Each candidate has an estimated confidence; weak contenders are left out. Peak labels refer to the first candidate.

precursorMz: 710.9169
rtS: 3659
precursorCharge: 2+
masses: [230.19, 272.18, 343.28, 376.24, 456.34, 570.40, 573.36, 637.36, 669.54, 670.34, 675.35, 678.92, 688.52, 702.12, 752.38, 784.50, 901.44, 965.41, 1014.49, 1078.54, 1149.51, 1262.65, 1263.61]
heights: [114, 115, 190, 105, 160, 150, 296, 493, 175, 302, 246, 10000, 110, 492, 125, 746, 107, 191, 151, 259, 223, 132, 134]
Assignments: 376.24 -> y1 +K[TMT6plex] | 637.36 -> y3 +NM[Oxidation] | 1078.54 -> y7 | 343.28 -> b1 +[TMT6plex]-I | 456.34 -> b2 +L | 570.40 -> b3 +N | 669.54 -> b4 +V | 784.50 -> b5 +D | 702.12 -> precursor-H2O²⁺
Top candidate: [TMT6plex]-ILNVDNM[Oxidation]K[TMT6plex] - 0.99
Mods: a TMT 6/10/11-plex tag on the N-terminus, oxidation on M7 and a TMT 6/10/11-plex tag on K8
Theoretical neutral mass: 1419.8161 Da
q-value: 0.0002
Protein match: TBC1 domain family member 15 (TBC1D15, Q8TC07)
Species: Homo sapiens
Neutral mass: 1419.819 Da

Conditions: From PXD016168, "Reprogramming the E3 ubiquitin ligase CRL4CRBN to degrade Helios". Sampled organism(s): Homo sapiens. Recorded for this sample: run type: fraction series; strain: Jurkat; material: cells; health: T-cell acute lymphoblastic leukemia cell line; time: 4 hours; tmt channels: vehicle (DMSO) x3, ALV1 1 µM, ALV2 1 µM; fraction: 4. The peptides come from proteins digested with trypsin. Instrument: Orbitrap Fusion Lumos, CID. Fragment tolerance: 0.5 m/z.